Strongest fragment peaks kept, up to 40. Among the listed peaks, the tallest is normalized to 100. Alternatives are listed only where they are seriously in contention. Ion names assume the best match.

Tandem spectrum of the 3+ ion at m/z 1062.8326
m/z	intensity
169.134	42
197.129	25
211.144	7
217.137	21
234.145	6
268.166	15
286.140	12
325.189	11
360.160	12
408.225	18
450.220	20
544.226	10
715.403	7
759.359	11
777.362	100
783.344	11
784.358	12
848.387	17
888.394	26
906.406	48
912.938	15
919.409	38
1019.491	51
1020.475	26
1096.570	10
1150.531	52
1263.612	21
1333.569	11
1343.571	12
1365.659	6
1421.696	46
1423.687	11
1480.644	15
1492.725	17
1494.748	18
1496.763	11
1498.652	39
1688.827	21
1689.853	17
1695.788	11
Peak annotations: 777.36 is y7, 1150.53 is y10, 1019.49 is y9, 906.41 is y8, 1421.70 is y13, 169.13 is int. PV-CO, 1498.65 is b13, 919.41 is b8, 888.39 is y8-H2O, 197.13 is int. PV, 1263.61 is y11, 217.14 is a2, 1688.83 is y16, 450.22 is y4, 1492.73 is y14, 848.39 is b7, 268.17 is int. PVA, 1480.64 is b13-H2O, 360.16 is b3, 325.19 is int. PVAG, 759.36 is y7-H2O, 1333.57 is b12-H2O, 544.23 is int. PTESE, 234.15 is y2
Suggested sequence: LMDFGFHAPTM(ox)SFPVAGTLMIEPTESESK
How sure: strong
Other possibilities: none in contention
Chemical formula: C142H216N32O45S3 | Calculated monoisotopic mass: 3185.4759 Da | Bonds covered: 13 of 28 | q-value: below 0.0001 | Protein's organism: Bdellovibrio bacteriovorus | Stretches of unproven order: L1-D3, F4-H7, P9-F13, P14-V15, G17-T18, P23-E25, S26-E27, S28-K29

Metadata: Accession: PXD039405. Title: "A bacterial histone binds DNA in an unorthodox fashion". Experimental condition: organism: Bdellovibrio bacteriovorus; material: cells; extract: whole cell extract; method: Q Exactive, HCD, 120 min gradient. Protease: trypsin. Frag. method: HCD.